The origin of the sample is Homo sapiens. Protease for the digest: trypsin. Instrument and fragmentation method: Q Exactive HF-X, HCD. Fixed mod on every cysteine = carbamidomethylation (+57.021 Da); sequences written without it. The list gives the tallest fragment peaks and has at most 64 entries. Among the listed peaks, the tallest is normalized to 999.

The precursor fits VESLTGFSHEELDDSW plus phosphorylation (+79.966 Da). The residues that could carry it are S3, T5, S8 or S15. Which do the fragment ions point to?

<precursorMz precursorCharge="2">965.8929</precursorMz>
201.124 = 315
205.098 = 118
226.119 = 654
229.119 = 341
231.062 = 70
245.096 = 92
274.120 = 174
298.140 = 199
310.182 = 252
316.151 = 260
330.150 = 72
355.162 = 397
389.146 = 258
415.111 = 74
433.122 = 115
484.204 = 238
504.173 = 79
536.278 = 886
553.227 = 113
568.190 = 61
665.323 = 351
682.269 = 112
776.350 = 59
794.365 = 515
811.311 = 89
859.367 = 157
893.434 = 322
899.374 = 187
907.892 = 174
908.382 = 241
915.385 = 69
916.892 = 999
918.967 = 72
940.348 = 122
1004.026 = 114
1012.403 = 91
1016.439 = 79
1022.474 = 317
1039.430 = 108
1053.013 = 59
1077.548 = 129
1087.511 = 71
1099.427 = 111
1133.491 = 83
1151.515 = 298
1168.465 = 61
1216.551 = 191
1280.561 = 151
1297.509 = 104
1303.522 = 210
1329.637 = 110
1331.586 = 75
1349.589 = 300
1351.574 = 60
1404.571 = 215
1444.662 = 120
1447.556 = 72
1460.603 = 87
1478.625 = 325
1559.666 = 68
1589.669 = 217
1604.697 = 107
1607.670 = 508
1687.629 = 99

When tested against b12 2+ at 665.323, b11 at 1216.551 and b13 at 1444.662, the placement at S15 holds and the placement at S8 does not. b12 2+ at 665.323, b11 at 1216.551 and b13 at 1444.662 will fit S15 but will not fit T5. The modification must be on S15, not on S3, to fit b3 at 316.151, b12 2+ at 665.323 and b11 at 1216.551. The position is S15, as in VESLTGFSHEELDDS(ph)W.

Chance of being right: 0.99
Labelled peaks: 205.10: y1, 229.12: b2, 316.15: b3, 1087.51: b10, 1216.55: b11, 1329.64: b12, 665.32: b12 2+, 1444.66: b13, 274.12: y2-H3PO4, 389.15: y3-H3PO4, 504.17: y4-H3PO4, 1012.40: y8-H3PO4, 1099.43: y9-H3PO4, 1303.52: y11-H3PO4, 1404.57: y12-H3PO4, 1604.70: y14-H3PO4, 298.14: b3-H2O, 201.12: a2